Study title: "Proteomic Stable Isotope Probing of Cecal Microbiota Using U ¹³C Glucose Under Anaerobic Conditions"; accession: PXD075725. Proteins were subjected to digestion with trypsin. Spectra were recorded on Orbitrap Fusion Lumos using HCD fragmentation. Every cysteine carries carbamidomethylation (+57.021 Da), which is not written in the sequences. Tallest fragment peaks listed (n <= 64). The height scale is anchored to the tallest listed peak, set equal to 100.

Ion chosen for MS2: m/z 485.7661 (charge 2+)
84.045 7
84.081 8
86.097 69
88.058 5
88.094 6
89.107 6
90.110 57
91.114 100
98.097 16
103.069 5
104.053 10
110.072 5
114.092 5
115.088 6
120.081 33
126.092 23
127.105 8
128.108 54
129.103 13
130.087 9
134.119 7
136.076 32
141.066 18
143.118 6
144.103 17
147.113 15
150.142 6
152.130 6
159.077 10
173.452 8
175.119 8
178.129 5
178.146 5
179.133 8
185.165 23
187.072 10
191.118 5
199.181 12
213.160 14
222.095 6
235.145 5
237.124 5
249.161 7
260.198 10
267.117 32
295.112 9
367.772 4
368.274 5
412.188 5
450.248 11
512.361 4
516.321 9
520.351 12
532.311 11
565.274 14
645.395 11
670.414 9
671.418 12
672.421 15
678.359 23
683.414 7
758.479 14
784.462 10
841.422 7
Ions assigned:
147.113	y1
260.198	y2
520.351	y4
683.414	y5
784.462	y6
450.248	y7^2
187.072	b2
129.103	y1-H2O
130.087	y1-NH3
159.077	a2
412.188	internal TYF
84.081	imm. K-NH3
86.097	imm. L/I
120.081	imm. F
136.076	imm. Y
Proposed peptide: ADTYFILK (0.99)
PTMs: none | Cleavages seen: 6 of 7 | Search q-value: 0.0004 | Residues whose order the peaks leave open: F5-I6